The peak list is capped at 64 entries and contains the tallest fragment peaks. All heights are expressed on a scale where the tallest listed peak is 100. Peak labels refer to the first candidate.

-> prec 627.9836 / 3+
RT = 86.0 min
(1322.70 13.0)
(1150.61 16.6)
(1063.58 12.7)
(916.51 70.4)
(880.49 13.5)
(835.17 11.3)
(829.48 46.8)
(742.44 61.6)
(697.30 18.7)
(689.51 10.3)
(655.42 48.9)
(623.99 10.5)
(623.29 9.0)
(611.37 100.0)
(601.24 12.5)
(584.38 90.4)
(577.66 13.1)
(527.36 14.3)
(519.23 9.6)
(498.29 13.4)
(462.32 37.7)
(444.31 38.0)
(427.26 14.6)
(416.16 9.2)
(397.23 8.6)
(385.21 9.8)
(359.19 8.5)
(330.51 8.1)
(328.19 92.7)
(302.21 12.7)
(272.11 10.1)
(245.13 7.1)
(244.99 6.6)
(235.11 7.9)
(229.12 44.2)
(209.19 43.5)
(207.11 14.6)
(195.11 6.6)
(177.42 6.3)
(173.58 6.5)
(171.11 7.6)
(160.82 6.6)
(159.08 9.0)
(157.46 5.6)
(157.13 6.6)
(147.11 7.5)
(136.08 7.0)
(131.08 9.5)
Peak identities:
y_1 +K 147.11
y_5 527.36
y_6 +G 584.38
y_7 +A 655.42
y_8 +S 742.44
y_9 +S 829.48
y_10 +S 916.51
y_11 +F 1063.58
y_12 +S 1150.61
b_2 +GT 159.08
b_3-H2O 272.11
b_5-H2O 416.16
b_7-H2O 601.24
a_2 131.08
Likeliest peptide: GTMGSNALSFSSSAGPGLLK 99%
Calculated mass: 1880.9302 Da; Precursor error: -0.7 ppm; Matched intensity: 40%; Cleavages seen: 10 of 19; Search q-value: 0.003; Source protein: Keratin, type II cytoskeletal 7 (KRT7, P08729); Residues: 434-453; Taxon: Homo sapiens; Neutral mass: 1880.929 Da

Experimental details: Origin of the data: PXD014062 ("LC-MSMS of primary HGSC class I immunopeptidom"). In terms of species, the sample is from Homo sapiens. Recorded for this sample: material: ovarian tumor tissue; clinical group: high-grade serous ovarian carcinoma; extract: MHC class I immunoprecipitated peptides (W6/32). No digest: the peptides were measured without adding a protease. MS instrument: Q Exactive HF.